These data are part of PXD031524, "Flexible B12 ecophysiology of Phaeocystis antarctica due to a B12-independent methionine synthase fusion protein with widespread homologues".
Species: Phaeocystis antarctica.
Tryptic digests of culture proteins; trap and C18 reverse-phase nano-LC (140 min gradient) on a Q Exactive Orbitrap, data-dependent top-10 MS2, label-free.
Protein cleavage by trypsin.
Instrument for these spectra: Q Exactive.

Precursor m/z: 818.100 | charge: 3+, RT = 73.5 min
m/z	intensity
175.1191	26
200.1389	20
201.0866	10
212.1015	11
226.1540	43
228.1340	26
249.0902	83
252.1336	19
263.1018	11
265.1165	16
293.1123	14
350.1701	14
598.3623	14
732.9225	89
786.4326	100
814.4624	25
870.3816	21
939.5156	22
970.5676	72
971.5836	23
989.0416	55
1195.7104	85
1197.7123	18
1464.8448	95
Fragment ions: y1 = 175.1191, internal NI-CO = 200.1389, internal PK = 226.1540, internal NI = 228.1340, b2 = 249.0902, internal TY = 265.1165, internal TFT = 350.1701, y11 2+ = 598.3623, y14 2+ = 732.9225, y15 2+ = 814.4624, y9 = 970.5676, y18 2+ = 989.0416, y11 = 1195.7104, y14 = 1464.8448
Sequences that fit: {"M[Oxidation]TNITFTYPTAPKPQLTGVTVR": "90%"}
PTMs: oxidation on M1 | Cleavages seen: 7 of 21 | Organism: Phaeocystis antarctica | Precursor neutral mass: 2451.278 Da | Residues whose order the peaks leave open: M1-T2, N3-I4, T5-T7, P9-A11, P12-K13, P14-V21